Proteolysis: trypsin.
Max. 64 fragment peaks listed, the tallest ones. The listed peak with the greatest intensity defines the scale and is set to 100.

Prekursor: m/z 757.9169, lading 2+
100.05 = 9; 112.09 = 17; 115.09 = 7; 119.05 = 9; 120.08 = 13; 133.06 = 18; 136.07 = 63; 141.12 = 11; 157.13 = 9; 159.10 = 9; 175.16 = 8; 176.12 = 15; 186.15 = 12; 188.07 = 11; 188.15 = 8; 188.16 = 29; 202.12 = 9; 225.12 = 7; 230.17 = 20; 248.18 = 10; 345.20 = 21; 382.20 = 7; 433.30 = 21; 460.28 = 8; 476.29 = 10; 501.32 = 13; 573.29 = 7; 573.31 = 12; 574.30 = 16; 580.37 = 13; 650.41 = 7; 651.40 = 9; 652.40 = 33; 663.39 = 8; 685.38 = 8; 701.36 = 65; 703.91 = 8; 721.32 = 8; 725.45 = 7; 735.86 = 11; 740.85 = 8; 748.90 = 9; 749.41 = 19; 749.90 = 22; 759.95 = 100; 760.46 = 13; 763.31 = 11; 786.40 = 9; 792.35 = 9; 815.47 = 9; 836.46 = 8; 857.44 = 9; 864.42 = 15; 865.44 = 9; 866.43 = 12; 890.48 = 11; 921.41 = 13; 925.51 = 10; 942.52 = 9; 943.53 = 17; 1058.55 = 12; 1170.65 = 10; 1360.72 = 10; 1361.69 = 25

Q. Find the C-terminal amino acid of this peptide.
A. That is lysine (K).

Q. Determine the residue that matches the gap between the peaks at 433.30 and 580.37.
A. The distance between the peaks is 147.07, which fits the residue mass of phenylalanine (F), 147.07.

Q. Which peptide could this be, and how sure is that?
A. [TMT6plex]-DLDQYAFGK[TMT6plex] (prob. 0.99)

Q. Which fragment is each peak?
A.
  433.30 y2
  580.37 y3
  651.40 y4
  942.52 y6
  1170.65 y8
  345.20 b1
  573.31 b3
  701.36 b4
  864.42 b5
  925.51 y6-17
  748.90 precursor-18^2
  749.41 precursor-17^2
  120.08 imm F
  136.07 imm Y
  230.17 cleaved tag
  749.90 precursor-17^2 isotope

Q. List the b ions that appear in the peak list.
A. b1, b3, b4 and b5.

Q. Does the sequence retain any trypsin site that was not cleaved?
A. Zero missed sites.

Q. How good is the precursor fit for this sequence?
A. Taking 757.9164 as the calculated m/z, the error equals +0.7 ppm.